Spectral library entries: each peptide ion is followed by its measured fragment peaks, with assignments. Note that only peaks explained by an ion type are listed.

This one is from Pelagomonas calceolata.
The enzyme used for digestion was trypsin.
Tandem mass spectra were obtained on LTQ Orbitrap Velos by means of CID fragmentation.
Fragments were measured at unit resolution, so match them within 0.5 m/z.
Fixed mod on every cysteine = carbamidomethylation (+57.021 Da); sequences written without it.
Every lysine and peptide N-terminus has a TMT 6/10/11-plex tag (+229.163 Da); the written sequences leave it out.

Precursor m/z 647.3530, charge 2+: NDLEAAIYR
321.18 16 y2-NH3
344.24 20 b1
459.27 100 b2
460.25 22 b2+i
522.46 10 y4
572.35 31 b3
593.40 70 y5
594.35 27 y5+i
673.42 11 a4
701.48 68 b4
702.45 22 b4+i
722.41 16 y6
772.47 34 b5
773.41 13 b5+i
835.58 90 y7
836.54 32 y7+i
843.55 63 b6
844.52 32 b6+i
950.66 13 y8
956.62 41 b7
957.61 20 b7+i
1119.68 17 b8
1120.68 12 b8+i
Probability: 99%

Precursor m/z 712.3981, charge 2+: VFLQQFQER
301.38 35 a1
329.21 60 b1
448.44 14 a2
476.36 64 b2
477.55 12 b2+i
561.51 17 a3
579.43 22 y4
589.43 48 b3
590.39 13 b3+i
717.54 26 b4
718.68 14 b4+i
818.50 22 y6-NH3
835.48 33 y6
836.50 18 y6+i
845.60 62 b5
846.59 31 b5+i
948.60 41 y7
949.57 16 y7+i
992.68 18 b6
993.65 13 b6+i
1095.66 100 y8
1096.63 52 y8+i
1120.78 16 b7
1249.80 29 b8
1250.90 17 b8+i
Probability: 99%

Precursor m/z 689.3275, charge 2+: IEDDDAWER
315.44 6 a1
343.25 14 b1
472.36 8 b2
561.30 100 y4
562.34 26 y4+i
587.39 40 b3
659.26 19 y5-NH3
660.33 9 y5-NH3+i
702.43 34 b4
703.55 7 b4+i
791.43 25 y6
792.44 11 y6+i
817.44 76 b5
818.47 23 b5+i
888.47 24 b6
906.54 8 y7
1035.48 8 y8
1074.53 8 b7
1203.58 12 b8
1204.58 9 b8+i
Probability: 99%

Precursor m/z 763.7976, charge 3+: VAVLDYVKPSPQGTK
301.33 7 a1
329.26 12 b1
376.33 8 y1
380.27 4 y5^2
400.31 15 b2
499.42 19 b3
500.38 6 b3+i
534.40 14 y3
535.44 5 y3+i
612.49 13 b4
613.45 4 b4+i
644.46 4 y4-H2O
645.36 5 y4-NH3
651.39 33 y8^2
674.38 100 b8^2
700.51 9 y9^2
727.52 58 b5
728.55 26 b5+i
782.41 87 y10^2
839.56 10 y11^2
846.56 7 y6
890.59 11 b6
891.60 6 b6+i
896.46 29 y12^2
943.62 81 y7
944.65 31 y7+i
946.00 25 y13^2
989.68 13 b7
990.78 9 b7+i
Probability: 99%

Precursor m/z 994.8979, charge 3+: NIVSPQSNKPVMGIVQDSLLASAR
344.19 20 b1
429.40 15 a2
457.31 32 b2
458.35 10 b2+i
556.54 44 b3
643.43 36 b4
644.48 11 b4+i
699.26 9 y7-H2O
714.20 100 b9^2
717.51 75 y7
718.47 29 y7+i
812.19 49 b11^2
832.58 11 y8
877.72 30 b12^2
906.46 28 b13^2
948.85 11 y16-H2O^2
957.86 19 y16^2
960.64 15 y9
962.48 21 b14^2
1012.53 23 b15^2
1014.79 13 y17^2
1059.53 34 y10
1060.61 27 y10+i
1069.71 10 b8
1134.08 60 b17^2
1170.79 48 y20^2
1229.80 39 y12
1230.79 20 y12+i
1263.79 32 y22^2
1290.32 14 b20^2
1360.77 22 y13
1361.79 15 y13+i
1556.92 54 y15
1557.95 37 y15+i
Probability: 99%

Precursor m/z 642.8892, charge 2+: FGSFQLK
349.18 34 a1
359.29 10 y1-NH3
376.22 100 y1
434.24 26 b2
489.37 59 y2
490.29 11 y2+i
493.28 21 a3
521.31 44 b3
522.26 10 b3+i
599.38 19 y3-H2O
600.38 20 y3-NH3
617.40 45 y3
618.53 11 y3+i
668.35 24 b4
669.38 13 b4+i
764.46 35 y4
765.48 17 y4+i
768.40 11 a5
796.43 68 b5
797.40 40 b5+i
851.52 25 y5
852.45 13 y5+i
881.50 15 a6
908.56 97 y6
Probability: 99%